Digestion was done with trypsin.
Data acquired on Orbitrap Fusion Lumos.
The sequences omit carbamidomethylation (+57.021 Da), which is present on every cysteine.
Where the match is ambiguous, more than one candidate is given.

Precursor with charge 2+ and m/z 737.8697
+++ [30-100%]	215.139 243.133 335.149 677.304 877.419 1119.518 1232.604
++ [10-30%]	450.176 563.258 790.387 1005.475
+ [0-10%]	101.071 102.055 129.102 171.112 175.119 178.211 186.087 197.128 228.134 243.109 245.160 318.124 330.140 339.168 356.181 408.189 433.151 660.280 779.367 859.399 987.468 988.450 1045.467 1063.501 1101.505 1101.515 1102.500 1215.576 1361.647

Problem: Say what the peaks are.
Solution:
101.071: imm(Q)
102.055: imm(E)
171.112: int. IG
175.119: y1
186.087: int. GQ
215.139: a2
228.134: int. LN
243.109: int. GGQ
243.133: b2
318.124: y2-NH3
330.140: int. GGQS
335.149: y2
433.151: y3-NH3
450.176: y3
563.258: y4
660.280: y5-NH3
677.304: y5
790.387: y6
877.419: y7
987.468: y8-H2O
988.450: y8-NH3
1005.475: y8
1045.467: y9-NH3
1101.515: y10-H2O
1102.500: y10-NH3
1119.518: y10
1215.576: y11-NH3
1232.604: y11
1361.647: y12

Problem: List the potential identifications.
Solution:
#1 LEIGGQSLNLDCR (confident)